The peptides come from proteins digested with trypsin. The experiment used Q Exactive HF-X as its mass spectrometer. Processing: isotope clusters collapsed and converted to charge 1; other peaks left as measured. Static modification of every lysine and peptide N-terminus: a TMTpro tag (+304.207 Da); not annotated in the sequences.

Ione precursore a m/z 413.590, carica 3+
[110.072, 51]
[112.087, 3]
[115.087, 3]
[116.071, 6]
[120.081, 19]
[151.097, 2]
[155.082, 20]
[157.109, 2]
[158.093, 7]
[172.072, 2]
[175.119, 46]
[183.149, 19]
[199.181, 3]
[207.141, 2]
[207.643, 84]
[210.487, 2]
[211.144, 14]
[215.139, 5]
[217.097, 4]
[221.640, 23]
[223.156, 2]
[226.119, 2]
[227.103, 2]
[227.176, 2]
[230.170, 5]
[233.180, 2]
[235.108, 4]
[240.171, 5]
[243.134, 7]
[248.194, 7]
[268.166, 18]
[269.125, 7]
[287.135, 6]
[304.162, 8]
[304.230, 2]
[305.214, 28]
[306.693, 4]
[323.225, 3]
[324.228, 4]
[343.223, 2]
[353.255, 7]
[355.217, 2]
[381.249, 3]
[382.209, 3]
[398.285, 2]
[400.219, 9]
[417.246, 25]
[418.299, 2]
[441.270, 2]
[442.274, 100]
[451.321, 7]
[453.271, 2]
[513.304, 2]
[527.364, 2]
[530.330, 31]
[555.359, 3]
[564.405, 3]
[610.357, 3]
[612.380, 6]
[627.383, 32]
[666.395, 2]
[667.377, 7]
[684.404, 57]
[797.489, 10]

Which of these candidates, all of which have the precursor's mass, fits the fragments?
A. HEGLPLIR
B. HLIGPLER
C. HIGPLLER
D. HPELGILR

Candidate C.

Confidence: very high, 99%
Fragment ions:
110.072,imm(H)
112.087,imm(R-NH3)
155.082,int GP
157.109,y1-H2O
158.093,y1-NH3
175.119,y1
183.149,int PL-CO
199.181,int LL-CO
211.144,int PL
215.139,int LE-CO
221.640,b1 2+
227.176,int LL
243.134,int LE
268.166,int IGP
287.135,y2-NH3
304.162,y2
305.214,intact tag
306.693,b3 2+
324.228,int PLL
355.217,b4 2+
381.249,int IGPL
400.219,y3-NH3
417.246,y3
442.274,b1
453.271,int PLLE
513.304,y4-NH3
527.364,a2
530.330,y4
555.359,b2
610.357,y5-NH3
612.380,b3
627.383,y5
666.395,y6-H2O
667.377,y6-NH3
684.404,y6
797.489,y7